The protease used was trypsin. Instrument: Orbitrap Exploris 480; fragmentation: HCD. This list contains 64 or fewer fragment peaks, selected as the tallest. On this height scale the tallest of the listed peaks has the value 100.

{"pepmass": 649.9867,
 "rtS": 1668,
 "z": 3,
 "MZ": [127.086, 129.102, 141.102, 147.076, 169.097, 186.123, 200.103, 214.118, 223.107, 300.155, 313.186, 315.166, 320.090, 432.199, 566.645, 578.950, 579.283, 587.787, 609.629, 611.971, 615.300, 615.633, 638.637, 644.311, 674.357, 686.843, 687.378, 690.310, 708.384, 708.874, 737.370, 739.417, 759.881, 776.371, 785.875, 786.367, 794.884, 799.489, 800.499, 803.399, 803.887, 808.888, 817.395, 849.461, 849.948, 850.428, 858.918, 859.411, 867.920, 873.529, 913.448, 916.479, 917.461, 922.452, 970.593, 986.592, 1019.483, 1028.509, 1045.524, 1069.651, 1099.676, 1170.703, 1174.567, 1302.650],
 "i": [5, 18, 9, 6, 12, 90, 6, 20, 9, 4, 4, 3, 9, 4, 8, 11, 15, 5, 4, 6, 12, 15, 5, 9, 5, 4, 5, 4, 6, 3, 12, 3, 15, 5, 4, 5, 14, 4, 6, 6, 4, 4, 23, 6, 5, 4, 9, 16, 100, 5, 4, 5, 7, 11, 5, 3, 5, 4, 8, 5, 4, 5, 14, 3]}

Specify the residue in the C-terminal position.
Glutamine (Q)

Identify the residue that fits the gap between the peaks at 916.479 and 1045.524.
The gap comes to 129.045. The residue that fits is glutamate (E), residue mass 129.043.

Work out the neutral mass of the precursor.
A neutral mass of 1946.938 Da follows from (m/z − 1.00728) × 3.

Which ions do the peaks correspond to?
{"y1": 147.076, "a2": 186.123, "b2": 214.118, "b3": 315.166, "internal TDC": 320.090, "y14+++": 578.950, "y14+++ isotope": 579.283, "y9++": 587.787, "y15+++": 611.971, "precursor-NH3+++": 644.311, "y5": 674.357, "y12++": 759.881, "y6-NH3": 786.367, "y6": 803.399, "y13-NH3++": 808.888, "y13++": 817.395, "y14-H2O++": 858.918, "y14-NH3++": 859.411, "y14++": 867.920, "y7": 916.479, "y15++": 917.461, "y8": 1045.524, "y9": 1174.567}

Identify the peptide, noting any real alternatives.
NVTDCLKEELERQKDQ (0.99)